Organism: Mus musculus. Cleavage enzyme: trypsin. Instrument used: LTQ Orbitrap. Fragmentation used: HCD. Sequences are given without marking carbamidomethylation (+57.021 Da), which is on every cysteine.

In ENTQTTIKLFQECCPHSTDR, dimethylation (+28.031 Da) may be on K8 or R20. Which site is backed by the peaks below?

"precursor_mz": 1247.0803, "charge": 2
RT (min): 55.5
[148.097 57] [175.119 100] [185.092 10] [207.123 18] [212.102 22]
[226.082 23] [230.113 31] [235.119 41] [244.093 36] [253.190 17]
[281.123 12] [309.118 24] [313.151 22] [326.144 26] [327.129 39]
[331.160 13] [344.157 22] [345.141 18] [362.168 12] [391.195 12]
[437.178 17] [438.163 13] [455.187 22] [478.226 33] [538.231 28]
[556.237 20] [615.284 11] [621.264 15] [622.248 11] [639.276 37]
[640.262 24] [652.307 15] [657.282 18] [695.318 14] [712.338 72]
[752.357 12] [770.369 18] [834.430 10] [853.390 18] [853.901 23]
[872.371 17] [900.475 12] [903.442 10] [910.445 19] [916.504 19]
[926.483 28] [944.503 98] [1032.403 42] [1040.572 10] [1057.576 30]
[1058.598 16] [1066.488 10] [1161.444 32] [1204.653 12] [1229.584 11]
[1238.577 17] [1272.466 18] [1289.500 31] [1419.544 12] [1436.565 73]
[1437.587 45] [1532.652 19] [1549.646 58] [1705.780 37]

The site is K8, that is, ENTQTTIK[Dimethyl]LFQECCPHSTDR. What is seen for y1 at 175.119, b8 at 944.503 and y11 at 1436.565 fits K8 and does not fit R20.

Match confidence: high, 90%
Fragment ions: 175.119: y1 | 944.503: b8 | 1436.565: y11 | 712.338: y6 | 1549.646: y12 | 1032.403: y8 | 235.119: internal PH | 327.129: b3-H2O | 1705.780: y13 | 244.093: b2 | 478.226: y4 | 1161.444: y9 | 230.113: internal TQ | 1289.500: y10 | 1057.576: b9 | 926.483: b8-H2O | 326.144: internal HST | 226.082: b2-H2O | 313.151: internal TQT-H2O | 212.102: internal TQ-H2O | 344.157: internal NTQ | 455.187: b4-H2O | 556.237: b5-H2O | 916.504: a8 | 853.390: y13^2 | 207.123: internal PH-CO | 657.282: b6-H2O | 1272.466: y10-NH3 | 345.141: b3 | 770.369: b7-H2O | 1238.577: precursor-NH3^2 | 872.371: y7 | 695.318: y6-NH3 | 331.160: internal TQT | 391.195: y3 | 1204.653: b10 | 1419.544: y11-NH3 | 615.284: y5 | 1040.572: b9-NH3 | 1066.488: y17-NH3^2